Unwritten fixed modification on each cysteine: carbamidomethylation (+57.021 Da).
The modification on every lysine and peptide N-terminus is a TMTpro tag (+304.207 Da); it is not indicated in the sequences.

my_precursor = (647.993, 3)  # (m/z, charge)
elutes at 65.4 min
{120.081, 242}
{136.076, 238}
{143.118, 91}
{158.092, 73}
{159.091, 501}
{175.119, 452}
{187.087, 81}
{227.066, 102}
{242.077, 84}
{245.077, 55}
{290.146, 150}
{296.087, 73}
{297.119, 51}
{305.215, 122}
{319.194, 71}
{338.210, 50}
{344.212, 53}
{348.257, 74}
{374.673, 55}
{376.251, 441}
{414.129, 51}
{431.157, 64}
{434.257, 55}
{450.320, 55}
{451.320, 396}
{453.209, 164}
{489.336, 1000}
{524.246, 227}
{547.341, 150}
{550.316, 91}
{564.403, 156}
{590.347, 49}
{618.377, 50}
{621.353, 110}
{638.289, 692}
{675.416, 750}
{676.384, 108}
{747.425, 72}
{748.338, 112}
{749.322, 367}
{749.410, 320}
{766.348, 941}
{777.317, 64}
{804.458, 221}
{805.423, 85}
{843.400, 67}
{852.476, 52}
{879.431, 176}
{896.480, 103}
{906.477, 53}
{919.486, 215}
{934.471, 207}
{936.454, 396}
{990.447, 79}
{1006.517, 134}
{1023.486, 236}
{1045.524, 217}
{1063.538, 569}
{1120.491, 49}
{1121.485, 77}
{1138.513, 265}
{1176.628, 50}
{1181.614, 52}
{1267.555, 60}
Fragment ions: imm Y (136.076), y1-NH3 (158.092), imm W (159.091), y1 (175.119), internal ED-H2O (227.066), internal ED (245.077), y2 (290.146), tag ion (305.215), a1 (348.257), y6-H2O(2+) (374.673), b1 (376.251), internal WED (431.157), y3 (453.209), b2 (489.336), y4 (524.246), y5 (638.289), b3 (675.416), y6-H2O (748.338), y6-NH3 (749.322), y6 (766.348), b4 (804.458), y7 (879.431), b5 (919.486), y8 (936.454), b6 (1006.517), y9 (1023.486), b7-H2O (1045.524), b7 (1063.538), y10-NH3 (1121.485), y10 (1138.513), b8 (1176.628), y11 (1267.555)
Sequence: ALWEDSGIQNAYDR
ID confidence: 99%
PTMs: only the fixed ones
Matched intensity: 74%
Taxon: Mus musculus

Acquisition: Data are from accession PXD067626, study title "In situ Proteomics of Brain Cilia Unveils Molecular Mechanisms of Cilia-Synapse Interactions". The biological material was derived from Mus musculus. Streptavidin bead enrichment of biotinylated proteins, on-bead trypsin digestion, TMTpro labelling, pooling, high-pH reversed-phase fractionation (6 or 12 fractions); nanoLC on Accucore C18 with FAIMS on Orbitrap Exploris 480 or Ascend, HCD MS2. Recorded for this sample: extract: streptavidin-enriched biotinylated proteins; fraction: fraction 4. Enzyme used for proteolysis: trypsin. MS2 fragmentation method: HCD.